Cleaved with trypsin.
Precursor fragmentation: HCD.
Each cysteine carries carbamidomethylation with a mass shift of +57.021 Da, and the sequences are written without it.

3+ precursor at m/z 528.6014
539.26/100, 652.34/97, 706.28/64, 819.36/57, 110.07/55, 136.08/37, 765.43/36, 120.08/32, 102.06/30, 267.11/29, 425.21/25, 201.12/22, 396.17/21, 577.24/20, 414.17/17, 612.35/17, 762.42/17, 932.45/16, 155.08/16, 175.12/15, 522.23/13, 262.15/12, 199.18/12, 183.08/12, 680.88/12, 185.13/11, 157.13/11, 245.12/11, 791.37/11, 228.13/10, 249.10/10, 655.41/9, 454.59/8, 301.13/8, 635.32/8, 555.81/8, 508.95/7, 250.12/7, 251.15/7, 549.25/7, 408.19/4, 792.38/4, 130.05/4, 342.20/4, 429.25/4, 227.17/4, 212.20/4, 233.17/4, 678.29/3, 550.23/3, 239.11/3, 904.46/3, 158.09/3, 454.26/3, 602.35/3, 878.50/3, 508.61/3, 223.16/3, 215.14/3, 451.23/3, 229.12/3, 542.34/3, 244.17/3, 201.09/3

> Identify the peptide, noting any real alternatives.
1. HEFYELLLNYSR (confident, 99%)

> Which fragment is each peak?
mz,ion
175.12,y1
262.15,y2
425.21,y3
539.26,y4
652.34,y5
765.43,y6
878.50,y7
267.11,b2
414.17,b3
577.24,b4
706.28,b5
819.36,b6
932.45,b7
158.09,y1-NH3
245.12,y2-NH3
408.19,y3-NH3
522.23,y4-NH3
635.32,y5-NH3
249.10,b2-H2O
396.17,b3-H2O
239.11,a2
549.25,a4
678.29,a5
791.37,a6
904.46,a7
199.18,int. LL-CO
227.17,int. LL
228.13,int. LN
102.06,immonium E
110.07,immonium H
120.08,immonium F
136.08,immonium Y